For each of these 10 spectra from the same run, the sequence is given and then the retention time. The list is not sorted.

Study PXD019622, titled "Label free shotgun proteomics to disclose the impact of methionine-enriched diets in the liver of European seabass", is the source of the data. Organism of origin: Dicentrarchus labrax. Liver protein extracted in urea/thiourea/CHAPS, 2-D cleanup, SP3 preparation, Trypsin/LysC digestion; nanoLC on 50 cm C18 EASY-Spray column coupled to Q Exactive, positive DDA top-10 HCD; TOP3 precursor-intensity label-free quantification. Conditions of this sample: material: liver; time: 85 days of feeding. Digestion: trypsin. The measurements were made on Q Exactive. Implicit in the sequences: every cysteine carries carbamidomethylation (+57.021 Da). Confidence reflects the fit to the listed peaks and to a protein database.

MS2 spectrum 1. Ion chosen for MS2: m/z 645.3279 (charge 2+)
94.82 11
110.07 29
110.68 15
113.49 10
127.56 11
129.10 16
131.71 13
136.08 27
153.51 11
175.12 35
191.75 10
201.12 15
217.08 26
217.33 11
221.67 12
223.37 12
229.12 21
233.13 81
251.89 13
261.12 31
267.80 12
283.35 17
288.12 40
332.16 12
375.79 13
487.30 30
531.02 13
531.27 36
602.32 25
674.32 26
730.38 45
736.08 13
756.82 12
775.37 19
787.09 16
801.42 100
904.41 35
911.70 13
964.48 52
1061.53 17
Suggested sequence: LDPYAQDLQAR (0.99)
Ion assignments: 136.08 = immonium Y | 175.12 = y(1) | 201.12 = a(2) | 229.12 = b(2) | 233.13 = int. PY-CO | 261.12 = int. PY | 332.16 = int. PYA | 487.30 = y(4) | 531.27 = y(9)^2 | 602.32 = y(5) | 730.38 = y(6) | 801.42 = y(7) | 964.48 = y(8) | 1061.53 = y(9)
tR = 54.7 min

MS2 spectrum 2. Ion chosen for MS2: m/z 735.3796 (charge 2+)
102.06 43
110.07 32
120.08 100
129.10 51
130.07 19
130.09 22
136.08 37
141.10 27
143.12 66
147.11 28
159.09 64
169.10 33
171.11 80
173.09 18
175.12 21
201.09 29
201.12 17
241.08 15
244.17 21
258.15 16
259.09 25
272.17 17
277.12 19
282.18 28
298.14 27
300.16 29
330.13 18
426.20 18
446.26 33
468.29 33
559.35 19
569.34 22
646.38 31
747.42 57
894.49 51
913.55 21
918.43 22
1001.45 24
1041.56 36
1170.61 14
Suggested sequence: VAEEFFTSLGLEK (0.99)
Ion assignments: 102.06 = immonium E | 120.08 = immonium F | 129.10 = y(1)-H2O | 130.09 = y(1)-NH3 | 143.12 = a(2) | 147.11 = y(1) | 171.11 = b(2) | 173.09 = int. AE-CO | 201.09 = int. AE | 201.12 = int. SL | 241.08 = int. EE-H2O | 258.15 = y(2)-H2O | 259.09 = int. EE | 277.12 = int. EF | 300.16 = b(3) | 330.13 = int. AEE | 446.26 = y(4) | 559.35 = y(5) | 646.38 = y(6) | 747.42 = y(7) | 894.49 = y(8) | 1041.56 = y(9) | 1170.61 = y(10)
tR = 119.5 min

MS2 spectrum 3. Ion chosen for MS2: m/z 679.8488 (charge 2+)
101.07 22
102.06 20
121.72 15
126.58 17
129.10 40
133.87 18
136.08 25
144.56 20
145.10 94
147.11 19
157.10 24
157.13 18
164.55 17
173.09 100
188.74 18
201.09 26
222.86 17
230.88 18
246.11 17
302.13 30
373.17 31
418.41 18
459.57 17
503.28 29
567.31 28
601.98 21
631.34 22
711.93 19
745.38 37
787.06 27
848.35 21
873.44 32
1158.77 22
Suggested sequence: TAEALQNQLNEK (0.99)
Ion assignments: 101.07 = immonium Q | 102.06 = immonium E | 129.10 = y(1)-H2O | 145.10 = a(2) | 147.11 = y(1) | 173.09 = b(2) | 201.09 = int. AE | 302.13 = b(3) | 373.17 = b(4) | 503.28 = y(4) | 631.34 = y(5) | 745.38 = y(6) | 873.44 = y(7)
tR = 35.3 min

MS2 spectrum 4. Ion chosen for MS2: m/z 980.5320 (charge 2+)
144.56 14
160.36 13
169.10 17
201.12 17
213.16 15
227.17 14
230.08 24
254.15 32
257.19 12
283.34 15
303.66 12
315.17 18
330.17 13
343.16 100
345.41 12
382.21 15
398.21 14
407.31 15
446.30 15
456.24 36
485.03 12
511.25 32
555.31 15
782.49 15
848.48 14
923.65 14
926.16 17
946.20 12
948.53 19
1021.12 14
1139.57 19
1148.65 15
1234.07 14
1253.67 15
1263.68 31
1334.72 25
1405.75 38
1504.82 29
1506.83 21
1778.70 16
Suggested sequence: NDLLVAADSITNTVSSLVK (0.99)
Ion assignments: 201.12 = int. SI | 213.16 = int. LV | 227.17 = int. LL | 230.08 = b(2) | 315.17 = a(3) | 343.16 = b(3) | 446.30 = y(4) | 456.24 = b(4) | 555.31 = b(5) | 948.53 = y(9) | 1148.65 = y(11) | 1263.68 = y(12) | 1334.72 = y(13) | 1405.75 = y(14) | 1504.82 = y(15)
tR = 146.7 min

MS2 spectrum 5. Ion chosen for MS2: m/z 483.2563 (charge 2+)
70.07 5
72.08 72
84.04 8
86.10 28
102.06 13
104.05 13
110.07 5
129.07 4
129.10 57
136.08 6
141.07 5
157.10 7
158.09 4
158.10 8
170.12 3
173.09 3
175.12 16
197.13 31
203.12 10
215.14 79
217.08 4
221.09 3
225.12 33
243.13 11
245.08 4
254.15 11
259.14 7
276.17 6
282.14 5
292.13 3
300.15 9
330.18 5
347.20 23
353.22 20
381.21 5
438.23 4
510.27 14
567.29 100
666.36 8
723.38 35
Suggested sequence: ELGVGYATR (0.99)
Ion assignments: 72.08 = immonium V | 84.04 = immonium E-H2O | 86.10 = immonium L/I | 102.06 = a(1) | 129.10 = int. GV-CO | 136.08 = immonium Y | 157.10 = int. GV | 158.09 = y(1)-NH3 | 173.09 = int. AT | 175.12 = y(1) | 215.14 = a(2) | 221.09 = int. GY | 225.12 = b(2)-H2O | 243.13 = b(2) | 259.14 = y(2)-NH3 | 276.17 = y(2) | 282.14 = b(3)-H2O | 292.13 = int. GYA | 300.15 = b(3) | 330.18 = y(3)-NH3 | 347.20 = y(3) | 381.21 = b(4)-H2O | 438.23 = b(5)-H2O | 510.27 = y(4) | 567.29 = y(5) | 666.36 = y(6) | 723.38 = y(7)
tR = 40.0 min

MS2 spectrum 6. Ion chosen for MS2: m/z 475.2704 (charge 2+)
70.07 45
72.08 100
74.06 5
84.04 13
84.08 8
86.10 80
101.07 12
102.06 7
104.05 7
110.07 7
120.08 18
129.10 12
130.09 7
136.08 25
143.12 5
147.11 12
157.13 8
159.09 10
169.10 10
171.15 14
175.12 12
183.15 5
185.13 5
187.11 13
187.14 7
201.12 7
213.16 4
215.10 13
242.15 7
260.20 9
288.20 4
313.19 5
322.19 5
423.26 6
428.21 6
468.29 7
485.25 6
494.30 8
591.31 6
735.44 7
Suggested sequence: VDLQAYLK (0.99)
Ion assignments: 72.08 = immonium V | 84.04 = immonium Q-NH3 | 84.08 = immonium K-NH3 | 86.10 = immonium L/I | 101.07 = immonium Q | 129.10 = y(1)-H2O | 130.09 = y(1)-NH3 | 136.08 = immonium Y | 147.11 = y(1) | 187.11 = a(2) | 215.10 = b(2) | 242.15 = int. LQ | 260.20 = y(2) | 313.19 = int. LQA | 423.26 = y(3) | 428.21 = int. DLQA | 494.30 = y(4) | 735.44 = y(6)
tR = 82.5 min

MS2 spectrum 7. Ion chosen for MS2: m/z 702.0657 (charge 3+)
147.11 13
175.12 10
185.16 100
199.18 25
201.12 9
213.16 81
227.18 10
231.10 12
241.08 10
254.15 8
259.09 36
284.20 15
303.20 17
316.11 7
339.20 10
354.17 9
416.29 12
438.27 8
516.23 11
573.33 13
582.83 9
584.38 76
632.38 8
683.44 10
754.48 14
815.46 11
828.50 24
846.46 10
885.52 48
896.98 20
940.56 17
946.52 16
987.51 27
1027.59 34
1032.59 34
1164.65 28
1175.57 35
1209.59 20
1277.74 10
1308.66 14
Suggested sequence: VLVTAEDVLHSWAVPALGVK (0.99)
Ion assignments: 147.11 = y(1) | 185.16 = a(2) | 201.12 = int. VT | 213.16 = b(2) | 303.20 = y(3) | 316.11 = int. AED | 339.20 = int. AVPA | 416.29 = y(4) | 438.27 = int. PALGV | 582.83 = y(11)^2 | 584.38 = y(6) | 683.44 = y(7) | 754.48 = y(8) | 846.46 = y(16)^2 | 896.98 = y(17)^2 | 940.56 = y(9) | 946.52 = y(18)^2 | 1027.59 = y(10) | 1164.65 = y(11) | 1277.74 = y(12)
tR = 138.0 min

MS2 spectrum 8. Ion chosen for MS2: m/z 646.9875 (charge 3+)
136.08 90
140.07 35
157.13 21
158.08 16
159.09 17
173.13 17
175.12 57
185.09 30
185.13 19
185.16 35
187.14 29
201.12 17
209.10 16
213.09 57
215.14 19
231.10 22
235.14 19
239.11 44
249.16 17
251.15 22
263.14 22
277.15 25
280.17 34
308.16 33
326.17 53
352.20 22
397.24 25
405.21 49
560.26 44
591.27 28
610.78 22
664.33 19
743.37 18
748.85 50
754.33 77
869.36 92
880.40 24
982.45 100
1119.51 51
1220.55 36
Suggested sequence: ETLVYLTHLDYADTER (0.99)
Ion assignments: 136.08 = immonium Y | 175.12 = y(1) | 187.14 = int. TL-CO | 213.09 = b(2)-H2O | 215.14 = int. TL | 231.10 = b(2) | 235.14 = int. VY-CO | 239.11 = int. TH | 249.16 = int. YL-CO | 251.15 = int. HL | 263.14 = int. VY | 277.15 = int. YL | 326.17 = b(3)-H2O | 352.20 = int. LTH | 405.21 = y(3) | 560.26 = y(9)^2 | 591.27 = y(5) | 610.78 = y(10)^2 | 748.85 = y(12)^2 | 754.33 = y(6) | 869.36 = y(7) | 982.45 = y(8) | 1119.51 = y(9) | 1220.55 = y(10)
tR = 94.2 min

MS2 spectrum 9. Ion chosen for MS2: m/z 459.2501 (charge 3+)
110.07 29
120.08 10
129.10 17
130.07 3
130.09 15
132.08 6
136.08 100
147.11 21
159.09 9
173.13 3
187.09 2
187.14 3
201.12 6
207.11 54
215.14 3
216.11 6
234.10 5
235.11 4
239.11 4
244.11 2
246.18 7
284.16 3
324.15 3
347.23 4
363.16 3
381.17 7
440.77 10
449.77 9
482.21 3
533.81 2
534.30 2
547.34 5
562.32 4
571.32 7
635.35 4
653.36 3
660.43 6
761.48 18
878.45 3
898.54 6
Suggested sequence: AYGWHTLSLTVK (0.99)
Ion assignments: 110.07 = immonium H | 129.10 = y(1)-H2O | 130.09 = y(1)-NH3 | 136.08 = immonium Y | 147.11 = y(1) | 159.09 = immonium W | 173.13 = int. LS-CO | 187.14 = int. TL-CO | 201.12 = int. LS | 207.11 = a(2) | 215.14 = int. TL | 216.11 = int. GW-CO | 235.11 = b(2) | 239.11 = int. HT | 244.11 = int. GW | 246.18 = y(2) | 324.15 = int. WH | 347.23 = y(3) | 381.17 = int. GWH | 440.77 = y(8)-H2O^2 | 449.77 = y(8)^2 | 482.21 = int. GWHT | 533.81 = y(9)-H2O^2 | 534.30 = y(9)-NH3^2 | 547.34 = y(5) | 562.32 = y(10)-H2O^2 | 571.32 = y(10)^2 | 660.43 = y(6) | 761.48 = y(7) | 898.54 = y(8)
tR = 75.9 min

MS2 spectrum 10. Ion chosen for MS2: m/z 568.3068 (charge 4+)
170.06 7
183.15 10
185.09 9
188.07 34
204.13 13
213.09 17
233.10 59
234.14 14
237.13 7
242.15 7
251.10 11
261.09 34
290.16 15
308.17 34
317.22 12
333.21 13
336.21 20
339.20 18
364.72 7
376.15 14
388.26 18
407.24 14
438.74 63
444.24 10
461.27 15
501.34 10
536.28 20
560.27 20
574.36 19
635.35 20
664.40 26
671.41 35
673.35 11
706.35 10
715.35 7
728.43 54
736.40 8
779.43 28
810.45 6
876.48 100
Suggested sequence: GIHVEVTGKDYETLGPLQVSK (0.99)
Ion assignments: 234.14 = y(2) | 290.16 = b(3)-H2O | 308.17 = b(3) | 333.21 = y(3) | 336.21 = y(6)^2 | 339.20 = int. PLQ | 364.72 = y(7)^2 | 407.24 = b(4) | 444.24 = y(4)-NH3 | 461.27 = y(4) | 536.28 = b(5) | 574.36 = y(5) | 635.35 = b(6) | 671.41 = y(6) | 706.35 = b(13)-H2O^2 | 715.35 = b(13)^2 | 728.43 = y(7) | 736.40 = b(7)
tR = 76.8 min